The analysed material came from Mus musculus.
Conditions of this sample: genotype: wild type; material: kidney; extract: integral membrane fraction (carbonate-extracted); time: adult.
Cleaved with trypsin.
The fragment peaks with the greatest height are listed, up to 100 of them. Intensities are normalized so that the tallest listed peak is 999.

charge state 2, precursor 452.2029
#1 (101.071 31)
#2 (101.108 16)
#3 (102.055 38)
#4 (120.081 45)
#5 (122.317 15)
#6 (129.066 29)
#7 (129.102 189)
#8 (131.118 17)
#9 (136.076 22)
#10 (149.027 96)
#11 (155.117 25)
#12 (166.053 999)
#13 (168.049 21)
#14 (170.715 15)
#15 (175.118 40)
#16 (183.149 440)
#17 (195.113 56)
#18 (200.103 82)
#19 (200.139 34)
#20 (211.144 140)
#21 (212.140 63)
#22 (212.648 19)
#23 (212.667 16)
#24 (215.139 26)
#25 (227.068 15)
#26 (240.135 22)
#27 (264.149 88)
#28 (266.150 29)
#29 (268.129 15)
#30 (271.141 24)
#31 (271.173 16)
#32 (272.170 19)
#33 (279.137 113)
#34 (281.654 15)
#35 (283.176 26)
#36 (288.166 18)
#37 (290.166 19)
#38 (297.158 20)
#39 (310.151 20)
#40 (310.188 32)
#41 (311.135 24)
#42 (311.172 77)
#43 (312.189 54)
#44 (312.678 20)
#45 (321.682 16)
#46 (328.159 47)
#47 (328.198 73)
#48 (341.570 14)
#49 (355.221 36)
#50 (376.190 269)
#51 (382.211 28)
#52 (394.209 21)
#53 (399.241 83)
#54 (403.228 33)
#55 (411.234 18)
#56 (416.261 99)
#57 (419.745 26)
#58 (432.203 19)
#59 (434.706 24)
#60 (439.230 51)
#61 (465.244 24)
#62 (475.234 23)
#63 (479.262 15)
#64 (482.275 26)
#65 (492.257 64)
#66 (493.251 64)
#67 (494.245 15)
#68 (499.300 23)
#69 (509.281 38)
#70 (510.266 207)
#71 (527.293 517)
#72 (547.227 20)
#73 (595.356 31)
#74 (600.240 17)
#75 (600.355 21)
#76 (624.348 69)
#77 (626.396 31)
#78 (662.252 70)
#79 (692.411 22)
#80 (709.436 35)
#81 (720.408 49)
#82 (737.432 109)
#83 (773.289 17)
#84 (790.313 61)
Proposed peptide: IQDDC[Carbamidomethyl]PR (0.90)
Formula: C35H58N12O14S; Error: -0.4 ppm; Intensity explained: 5%; Backbone bonds with an ion: 6 of 6; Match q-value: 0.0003; Protein: Type-1 angiotensin II receptor A (Agtr1a, P29754); Organism: Mus musculus; Measured neutral mass: 902.391 Da; Order not fixed by the main ion series: none
Fragment matches:
| m/z | ion |
|---|---|
| 101.07 | Q immonium |
| 175.12 | y1 |
| 272.17 | y2 |
| 432.20 | y3 |
| 547.23 | y4 |
| 662.25 | y5 |
| 773.29 | y6-NH3 |
| 790.31 | y6 |
Probable second peptide in the scan: KAQAQPIM[Oxidation], 2+, precursor 451.74. Ions: y1 166.05, b2 200.14, y2 279.14, b3 328.20, y3 376.19, b5 527.29, b6 624.35, b7 737.43